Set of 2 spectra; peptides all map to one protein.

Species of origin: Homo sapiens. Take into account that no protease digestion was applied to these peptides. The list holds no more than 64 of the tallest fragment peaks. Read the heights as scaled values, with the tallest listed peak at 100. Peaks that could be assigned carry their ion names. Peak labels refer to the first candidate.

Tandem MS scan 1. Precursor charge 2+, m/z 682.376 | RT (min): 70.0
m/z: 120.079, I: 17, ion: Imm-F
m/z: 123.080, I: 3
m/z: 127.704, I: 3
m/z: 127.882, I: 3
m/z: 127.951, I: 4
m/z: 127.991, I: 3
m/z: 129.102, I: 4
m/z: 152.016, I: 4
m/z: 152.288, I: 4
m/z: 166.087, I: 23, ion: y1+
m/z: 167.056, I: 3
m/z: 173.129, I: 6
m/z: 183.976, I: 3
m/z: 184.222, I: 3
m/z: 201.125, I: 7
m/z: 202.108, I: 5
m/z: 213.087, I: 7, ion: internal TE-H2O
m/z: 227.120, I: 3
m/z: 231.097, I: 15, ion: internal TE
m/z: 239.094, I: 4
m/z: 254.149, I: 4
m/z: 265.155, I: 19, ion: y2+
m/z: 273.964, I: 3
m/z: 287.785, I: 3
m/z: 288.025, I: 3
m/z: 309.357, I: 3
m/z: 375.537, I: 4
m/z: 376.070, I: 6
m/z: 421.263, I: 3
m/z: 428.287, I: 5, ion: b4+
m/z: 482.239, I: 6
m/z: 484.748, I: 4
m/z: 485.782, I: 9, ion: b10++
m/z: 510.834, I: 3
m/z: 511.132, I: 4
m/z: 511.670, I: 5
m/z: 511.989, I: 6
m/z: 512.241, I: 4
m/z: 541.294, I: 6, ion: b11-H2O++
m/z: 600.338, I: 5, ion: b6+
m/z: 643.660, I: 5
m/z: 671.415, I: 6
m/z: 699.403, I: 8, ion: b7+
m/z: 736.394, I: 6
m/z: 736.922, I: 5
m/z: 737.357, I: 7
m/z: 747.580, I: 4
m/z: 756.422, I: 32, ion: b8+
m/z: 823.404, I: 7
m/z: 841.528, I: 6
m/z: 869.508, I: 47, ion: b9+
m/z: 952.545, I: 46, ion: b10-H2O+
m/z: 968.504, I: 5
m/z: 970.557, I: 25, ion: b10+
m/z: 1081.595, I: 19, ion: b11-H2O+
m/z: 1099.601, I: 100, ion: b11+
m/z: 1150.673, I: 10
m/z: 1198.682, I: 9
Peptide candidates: {"KSVLGDVGITEVF": "99%"}

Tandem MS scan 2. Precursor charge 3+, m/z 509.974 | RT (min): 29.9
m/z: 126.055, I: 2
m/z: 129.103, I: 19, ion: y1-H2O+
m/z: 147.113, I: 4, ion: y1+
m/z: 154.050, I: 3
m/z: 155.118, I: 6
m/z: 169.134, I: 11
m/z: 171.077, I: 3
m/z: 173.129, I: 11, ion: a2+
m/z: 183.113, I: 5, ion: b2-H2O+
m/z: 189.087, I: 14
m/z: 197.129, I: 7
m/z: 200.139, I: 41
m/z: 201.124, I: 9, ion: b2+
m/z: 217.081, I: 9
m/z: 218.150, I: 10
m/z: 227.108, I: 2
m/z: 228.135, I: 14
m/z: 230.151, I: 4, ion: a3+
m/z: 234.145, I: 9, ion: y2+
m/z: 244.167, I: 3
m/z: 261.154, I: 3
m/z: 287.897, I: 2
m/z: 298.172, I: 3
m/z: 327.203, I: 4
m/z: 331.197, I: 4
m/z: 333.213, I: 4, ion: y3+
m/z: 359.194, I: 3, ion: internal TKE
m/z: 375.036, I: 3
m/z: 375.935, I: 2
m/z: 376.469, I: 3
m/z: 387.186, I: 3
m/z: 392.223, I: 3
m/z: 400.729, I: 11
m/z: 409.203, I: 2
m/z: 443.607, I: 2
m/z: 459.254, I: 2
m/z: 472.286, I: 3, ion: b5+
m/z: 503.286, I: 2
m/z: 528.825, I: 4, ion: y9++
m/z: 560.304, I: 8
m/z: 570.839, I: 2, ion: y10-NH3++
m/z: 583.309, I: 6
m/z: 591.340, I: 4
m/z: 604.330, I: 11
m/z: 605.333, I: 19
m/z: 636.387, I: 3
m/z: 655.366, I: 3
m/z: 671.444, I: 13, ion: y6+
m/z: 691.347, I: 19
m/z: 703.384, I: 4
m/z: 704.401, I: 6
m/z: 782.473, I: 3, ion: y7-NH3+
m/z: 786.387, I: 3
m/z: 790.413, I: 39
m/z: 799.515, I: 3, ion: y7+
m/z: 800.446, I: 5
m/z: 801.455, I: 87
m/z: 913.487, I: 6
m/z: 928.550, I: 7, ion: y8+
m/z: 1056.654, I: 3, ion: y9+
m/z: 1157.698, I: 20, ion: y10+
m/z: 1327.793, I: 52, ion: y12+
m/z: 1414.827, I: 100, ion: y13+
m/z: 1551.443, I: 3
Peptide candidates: {"LSGITKEQPLKVSK": "99%"}

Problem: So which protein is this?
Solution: Alpha-1-antiproteinase (SERPINA1, P34955, Bos taurus).

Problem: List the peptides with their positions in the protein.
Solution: KSVLGDVGITEVF (322-334), LSGITKEQPLKVSK (340-353).

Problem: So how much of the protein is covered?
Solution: They cover 27 of 416 residues (6%).